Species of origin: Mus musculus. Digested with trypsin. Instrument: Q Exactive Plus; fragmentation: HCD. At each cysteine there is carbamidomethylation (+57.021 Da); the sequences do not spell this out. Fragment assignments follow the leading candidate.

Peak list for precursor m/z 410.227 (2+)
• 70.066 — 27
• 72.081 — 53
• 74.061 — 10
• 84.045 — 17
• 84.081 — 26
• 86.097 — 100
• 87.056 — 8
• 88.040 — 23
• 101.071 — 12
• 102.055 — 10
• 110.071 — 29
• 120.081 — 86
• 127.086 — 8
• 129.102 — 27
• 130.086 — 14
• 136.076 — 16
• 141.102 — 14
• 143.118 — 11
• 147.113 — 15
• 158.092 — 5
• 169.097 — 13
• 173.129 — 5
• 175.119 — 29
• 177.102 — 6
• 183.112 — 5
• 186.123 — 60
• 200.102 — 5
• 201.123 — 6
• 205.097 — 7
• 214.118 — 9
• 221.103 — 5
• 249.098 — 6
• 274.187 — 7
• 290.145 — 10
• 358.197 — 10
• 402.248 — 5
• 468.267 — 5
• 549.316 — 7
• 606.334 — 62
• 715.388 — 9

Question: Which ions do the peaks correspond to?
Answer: y1 +R = 175.119, y2 +V = 274.187, y3 +Q = 402.248, y4 +F = 549.316, y5 +G = 606.334, b2 +NV = 214.118, y1-NH3 = 158.092, a1 = 87.056, a2 = 186.123, int(GF-CO) = 177.102, int(GF) = 205.097, imm. V = 72.081, imm. Q-NH3 = 84.045, imm. Q = 101.071, imm. F = 120.081

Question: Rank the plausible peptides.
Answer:
1. NVGFQVR | 0.99

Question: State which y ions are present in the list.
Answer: y1, y2, y3, y4 and y5.

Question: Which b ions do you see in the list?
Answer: b2.